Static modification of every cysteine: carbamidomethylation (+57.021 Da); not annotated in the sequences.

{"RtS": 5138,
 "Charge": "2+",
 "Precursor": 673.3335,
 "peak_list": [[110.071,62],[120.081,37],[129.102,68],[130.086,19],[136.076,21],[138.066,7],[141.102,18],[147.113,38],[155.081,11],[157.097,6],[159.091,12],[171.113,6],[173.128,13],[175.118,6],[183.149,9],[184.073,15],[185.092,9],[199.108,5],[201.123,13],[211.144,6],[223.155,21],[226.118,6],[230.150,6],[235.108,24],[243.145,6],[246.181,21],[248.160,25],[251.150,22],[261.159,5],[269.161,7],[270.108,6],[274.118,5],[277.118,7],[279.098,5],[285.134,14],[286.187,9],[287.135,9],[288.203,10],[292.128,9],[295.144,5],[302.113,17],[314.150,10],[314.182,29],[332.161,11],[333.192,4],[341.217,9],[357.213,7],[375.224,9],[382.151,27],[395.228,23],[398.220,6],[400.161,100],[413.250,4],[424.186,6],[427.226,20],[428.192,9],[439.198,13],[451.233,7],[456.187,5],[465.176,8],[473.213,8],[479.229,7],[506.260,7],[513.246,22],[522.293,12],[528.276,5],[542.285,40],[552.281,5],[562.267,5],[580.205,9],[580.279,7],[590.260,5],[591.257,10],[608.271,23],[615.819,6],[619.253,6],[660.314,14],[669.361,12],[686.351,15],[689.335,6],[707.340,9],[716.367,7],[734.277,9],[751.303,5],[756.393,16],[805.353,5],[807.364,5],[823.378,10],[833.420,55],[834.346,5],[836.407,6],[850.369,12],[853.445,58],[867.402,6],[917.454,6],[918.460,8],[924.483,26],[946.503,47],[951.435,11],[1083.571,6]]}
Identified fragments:
- 147.113: y1
- 248.160: y2
- 395.228: y3
- 686.351: y5
- 833.420: y6
- 946.503: y7
- 1083.571: y8
- 542.285: y8++
- 615.819: y9++
- 400.161: b3
- 513.246: b4
- 660.314: b5
- 823.378: b6
- 951.435: b7
- 129.102: y1-H2O
- 130.086: y1-NH3
- 230.150: y2-H2O
- 506.260: y4-NH3
- 382.151: b3-H2O
- 235.108: a2
- 223.155: int. HI-CO
- 251.150: int. HI
- 261.159: int. IF
- 285.134: int. FH
- 292.128: int. YQ
- 398.220: int. FHI
- 439.198: int. FYQ
- 552.281: int. IFYQ
- 110.071: imm H
- 120.081: imm F
- 136.076: imm Y
Call: DFHIFYQFTK
Posterior probability: 0.99
Not ruled out: nothing close
Chemical formula: C67H88N14O16
Calculated mass: 1344.6503 Da
Mass error: +1.6 ppm
Bond coverage: 9 of 9
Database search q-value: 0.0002
Source protein: Microfilament motor (A0A0F7SNJ1)
Order not fixed by the main ion series: none

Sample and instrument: Origin (species): Phaffia rhodozyma. Sample conditions: strain: CBS 6938; genotype: wild type; material: cells; time: 12 h culture; extract: K-ε-GG ubiquitin remnant peptide enrichment. Peptides were produced with trypsin as the protease. The mass spectrometer used was Q Exactive HF-X, with HCD as the fragmentation method.